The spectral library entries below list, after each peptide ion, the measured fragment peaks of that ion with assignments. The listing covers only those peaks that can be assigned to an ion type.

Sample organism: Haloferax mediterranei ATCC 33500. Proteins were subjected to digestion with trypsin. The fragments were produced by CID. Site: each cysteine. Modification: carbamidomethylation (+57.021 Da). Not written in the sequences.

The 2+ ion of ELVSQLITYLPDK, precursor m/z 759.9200
72.080 21 immonium V
215.140 47 a2
243.133 51 b2
315.164 11 int(VSQ)
324.191 19 b3-H2O
329.181 14 int(SQL)
342.202 19 b3
359.192 100 y3
411.223 8 b4-H2O
472.268 29 y4
557.287 9 b5
652.371 11 b6-H2O
670.383 20 b6
736.385 34 y6
849.472 28 y7
962.553 31 y8
1177.640 23 y10
Assignment confidence: 0.99

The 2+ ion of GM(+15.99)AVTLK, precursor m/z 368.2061
74.061 6 immonium T
86.093 7 immonium L/I
130.085 6 y1-NH3
141.065 26 b2-CH4SO
147.114 38 y1
205.063 100 b2
260.197 29 y2
276.100 23 b3
307.695 15 y6-CH4SO²⁺
339.690 39 y6²⁺
361.239 41 y3
375.165 5 b4
460.306 25 y4
476.212 4 b5
531.349 78 y5
Assignment confidence: 0.99